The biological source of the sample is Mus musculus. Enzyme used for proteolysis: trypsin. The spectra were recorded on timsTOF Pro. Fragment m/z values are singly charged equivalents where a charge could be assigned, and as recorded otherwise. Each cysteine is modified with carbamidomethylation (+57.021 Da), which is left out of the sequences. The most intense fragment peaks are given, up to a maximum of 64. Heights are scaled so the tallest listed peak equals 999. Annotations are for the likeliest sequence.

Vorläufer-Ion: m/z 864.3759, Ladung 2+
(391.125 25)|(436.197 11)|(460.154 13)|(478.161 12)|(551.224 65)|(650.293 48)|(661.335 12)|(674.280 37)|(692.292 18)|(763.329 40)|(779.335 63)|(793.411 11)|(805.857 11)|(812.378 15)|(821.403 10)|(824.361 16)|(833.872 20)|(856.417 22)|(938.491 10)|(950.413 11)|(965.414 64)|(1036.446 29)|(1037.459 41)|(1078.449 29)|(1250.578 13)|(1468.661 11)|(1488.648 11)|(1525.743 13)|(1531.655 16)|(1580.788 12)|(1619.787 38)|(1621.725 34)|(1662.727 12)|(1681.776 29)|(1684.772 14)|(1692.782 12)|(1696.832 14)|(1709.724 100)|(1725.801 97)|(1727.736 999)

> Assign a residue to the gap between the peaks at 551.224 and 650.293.
Here the gap is 99.069, a match for valine (V) with its residue mass of 99.068.

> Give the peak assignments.
436.197: y3 +TCR | 551.224: y4 +D | 650.293: y5 +V | 779.335: y6 +E | 965.414: y7 +W | 1036.446: y8 +A | 1250.578: y9 +K(+86.04) | 391.125: b3 +M(+15.99)NE | 478.161: b4 +S | 692.292: b5 +K(+86.04) | 763.329: b6 +A | 1078.449: b8 +WE | 460.154: b4-H2O | 674.280: b5-H2O | 1727.736: precursor

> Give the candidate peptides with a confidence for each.
  M(+15.99)NESK(+86.04)AWEVDTCR, probability 0.90

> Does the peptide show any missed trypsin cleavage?
No missed cleavages.